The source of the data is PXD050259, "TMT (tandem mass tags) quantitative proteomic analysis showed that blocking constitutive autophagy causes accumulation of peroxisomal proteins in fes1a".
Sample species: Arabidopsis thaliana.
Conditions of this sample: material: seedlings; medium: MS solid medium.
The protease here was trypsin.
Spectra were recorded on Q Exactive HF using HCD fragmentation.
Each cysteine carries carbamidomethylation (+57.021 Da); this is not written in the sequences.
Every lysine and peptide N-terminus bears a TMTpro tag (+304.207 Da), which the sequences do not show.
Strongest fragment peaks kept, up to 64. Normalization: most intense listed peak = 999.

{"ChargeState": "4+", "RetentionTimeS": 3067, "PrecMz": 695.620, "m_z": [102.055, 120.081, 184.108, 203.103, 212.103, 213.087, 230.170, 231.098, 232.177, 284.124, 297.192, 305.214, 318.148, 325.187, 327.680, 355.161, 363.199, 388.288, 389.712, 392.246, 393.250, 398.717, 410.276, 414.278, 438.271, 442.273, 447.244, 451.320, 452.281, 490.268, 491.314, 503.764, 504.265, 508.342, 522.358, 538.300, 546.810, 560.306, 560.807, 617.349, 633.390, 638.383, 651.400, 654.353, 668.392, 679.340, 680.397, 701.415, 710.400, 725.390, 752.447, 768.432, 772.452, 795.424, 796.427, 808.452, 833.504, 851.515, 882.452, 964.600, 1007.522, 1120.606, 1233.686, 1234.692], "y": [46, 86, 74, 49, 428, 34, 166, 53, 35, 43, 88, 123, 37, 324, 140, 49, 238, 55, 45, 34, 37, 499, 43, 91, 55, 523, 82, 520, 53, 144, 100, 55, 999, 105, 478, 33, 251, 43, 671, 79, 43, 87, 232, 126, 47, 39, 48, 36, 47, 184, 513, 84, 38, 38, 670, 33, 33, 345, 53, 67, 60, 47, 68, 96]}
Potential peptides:
* SVFSTESSDAESSDYKK 90%
Mods: only the fixed ones
Matched intensity: 12%
Measured neutral mass: 2778.451 Da
Ion assignments: 102.055 immonium E | 120.081 immonium F | 305.214 cleaved tag | 392.246 b1 | 451.320 y1 | 491.314 b2 | 638.383 b3 | 668.392 y6 2+ | 768.432 y8 2+ | 808.452 b5-H2O